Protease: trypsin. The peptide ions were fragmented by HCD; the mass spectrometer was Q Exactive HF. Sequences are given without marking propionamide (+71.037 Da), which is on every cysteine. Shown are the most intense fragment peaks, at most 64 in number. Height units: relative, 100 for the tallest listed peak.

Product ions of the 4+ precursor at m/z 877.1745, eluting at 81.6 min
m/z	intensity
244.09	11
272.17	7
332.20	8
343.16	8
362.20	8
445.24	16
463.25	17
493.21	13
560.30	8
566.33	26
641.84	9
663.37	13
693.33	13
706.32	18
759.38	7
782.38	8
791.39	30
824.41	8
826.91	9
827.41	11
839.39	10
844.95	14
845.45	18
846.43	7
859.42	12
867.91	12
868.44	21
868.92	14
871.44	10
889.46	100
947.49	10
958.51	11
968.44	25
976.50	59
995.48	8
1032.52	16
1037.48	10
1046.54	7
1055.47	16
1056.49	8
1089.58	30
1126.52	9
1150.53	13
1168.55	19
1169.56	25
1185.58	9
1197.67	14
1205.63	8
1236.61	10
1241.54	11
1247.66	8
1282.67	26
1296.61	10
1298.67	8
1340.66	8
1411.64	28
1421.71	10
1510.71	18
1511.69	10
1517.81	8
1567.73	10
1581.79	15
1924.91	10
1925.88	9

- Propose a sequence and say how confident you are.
  GISEDSHLESLQDVGQSAAPTFM(+15.99)ISPETVTGTGK (0.99)

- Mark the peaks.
  y4	362.20
y5 +T	463.25
y7 +TV	663.37
y9 +PE	889.46
y9^2+	445.24
y10 +S	976.50
y11 +I	1089.58
y12 +M(+15.99)	1236.61
y15 +PTF	1581.79
y15^2+	791.39
y16^2+ +A	826.91
y23^2+	1169.56
b8	839.39
b9 +E	968.44
b10 +S	1055.47
b11 +L	1168.55
b12 +Q	1296.61
b13 +D	1411.64
b13^2+	706.32
b14 +V	1510.71
b15 +G	1567.73
b19	1924.91
y15-H2O^2+	782.38
b11-H2O	1150.53
b22-H2O^2+	1126.52
QD internal	244.09
QDV internal	343.16
PTFM(+15.99) internal	493.21
PTFM(+15.99)IS internal	693.33
y16^2+ isotope	827.41

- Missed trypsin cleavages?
  Count: 0.

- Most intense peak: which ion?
  m/z 889.46 corresponds to y9, i.e. the last 9 residues (PETVTGTGK), charge 1+.

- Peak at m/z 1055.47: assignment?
  The peak at m/z 1055.47 is b10: the first 10 residues (GISEDSHLES), charge 1+.

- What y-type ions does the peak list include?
  y4, y5, y7, y9, y10, y11, y12, y15, y16 and y23.